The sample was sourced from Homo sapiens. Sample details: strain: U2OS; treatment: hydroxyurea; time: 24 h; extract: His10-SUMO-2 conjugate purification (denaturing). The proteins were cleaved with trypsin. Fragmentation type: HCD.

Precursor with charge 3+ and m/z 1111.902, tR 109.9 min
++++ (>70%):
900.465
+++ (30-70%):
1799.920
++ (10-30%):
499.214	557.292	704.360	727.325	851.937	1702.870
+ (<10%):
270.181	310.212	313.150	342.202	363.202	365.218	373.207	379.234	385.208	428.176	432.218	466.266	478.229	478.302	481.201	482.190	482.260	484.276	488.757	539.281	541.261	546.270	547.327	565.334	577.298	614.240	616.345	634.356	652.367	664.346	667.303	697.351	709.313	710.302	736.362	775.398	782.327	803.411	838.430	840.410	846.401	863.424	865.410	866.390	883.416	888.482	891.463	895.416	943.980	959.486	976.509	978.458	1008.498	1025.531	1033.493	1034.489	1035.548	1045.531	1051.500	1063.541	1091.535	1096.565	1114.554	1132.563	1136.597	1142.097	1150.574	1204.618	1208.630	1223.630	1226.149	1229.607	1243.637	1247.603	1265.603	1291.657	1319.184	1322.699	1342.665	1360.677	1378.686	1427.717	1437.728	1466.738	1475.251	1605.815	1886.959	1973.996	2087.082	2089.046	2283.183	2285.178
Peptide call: (carb)-ILDPNTGEPAPVLSSPPPADVSTFLAFPSPEK [98%]
Elemental formula: C152H233N35O49
Theoretical neutral mass: 3332.6816 Da
Cleavages seen: 22 of 31
Organism: Homo sapiens
Measured neutral mass: 3332.684 Da
Order not fixed by the main ion series: I1-L2, N5-T6, G7-E8, P9-A10, P11-V12, P18-A19, P28-S29, P30-K32
Fragment assignments: 270.181 is b2, 310.212 is internal-PVL, 313.150 is internal-PNT, 363.202 is internal-PPPA, 365.218 is internal-PAPV, 373.207 is y3, 385.208 is b3, 428.176 is internal-DPNT, 478.229 is internal-PPPAD, 478.302 is internal-PAPVL, 482.260 is b4, 484.276 is internal-PVLSS, 499.214 is internal-PNTGE, 539.281 is y5-18, 557.292 is y5, 565.334 is internal-PAPVLS, 577.298 is internal-PPPADV, 697.351 is b6, 704.360 is y6, 736.362 is b7-18, 775.398 is y7, 803.411 is y15(2+), 851.937 is y16(2+), 865.410 is b8-18, 866.390 is b8-17, 883.416 is b8, 888.482 is y8, 891.463 is y17-18(2+), 900.465 is y17(2+), 943.980 is y18(2+), 1033.493 is b10-18, 1034.489 is b10-18+i, 1035.548 is y9, 1051.500 is b10, 1136.597 is y10, 1142.097 is y22(2+), 1223.630 is y11, 1226.149 is y24(2+), 1229.607 is b12-18, 1319.184 is y26(2+), 1322.699 is y12, 1437.728 is y13, 1466.738 is y29-17(2+), 1475.251 is y29(2+), 1605.815 is y15, 1702.870 is y16, 1799.920 is y17, 1886.959 is y18, 1973.996 is y19, 2087.082 is y20, 2283.183 is y22